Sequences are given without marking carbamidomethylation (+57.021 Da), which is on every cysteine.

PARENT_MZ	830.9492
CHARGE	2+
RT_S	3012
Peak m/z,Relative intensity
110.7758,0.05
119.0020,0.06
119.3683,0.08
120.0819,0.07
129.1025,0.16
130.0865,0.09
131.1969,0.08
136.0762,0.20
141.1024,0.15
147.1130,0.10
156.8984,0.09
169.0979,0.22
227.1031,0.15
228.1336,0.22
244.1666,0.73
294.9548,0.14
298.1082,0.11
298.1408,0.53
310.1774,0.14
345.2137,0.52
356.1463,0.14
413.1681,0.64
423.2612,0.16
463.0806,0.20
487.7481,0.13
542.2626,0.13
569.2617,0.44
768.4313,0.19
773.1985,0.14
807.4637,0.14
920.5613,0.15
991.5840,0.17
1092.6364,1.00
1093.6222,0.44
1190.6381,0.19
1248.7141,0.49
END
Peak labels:
  147.1130 y1 +K
  244.1666 y2 +P
  345.2137 y3 +T
  807.4637 y7
  991.5840 y9 +AL
  1092.6364 y10 +T
  1248.7141 y12 +GV
  169.0979 b2 +PA
  298.1408 b3 +E
  413.1681 b4 +D
  569.2617 b6 +GV
  129.1025 y1-18
  130.0865 y1-17
  141.1024 a2
  136.0762 imm Y
Likeliest peptide: PAEDGVTALSVYLTPK
Estimated confidence: very high
Mass error: +7.2 ppm
Residues the ladder does not order: P1-A2, G5-V6, A8-L9, S10-L13

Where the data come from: In terms of species, the sample is from Homo sapiens. Fragmentation method: HCD.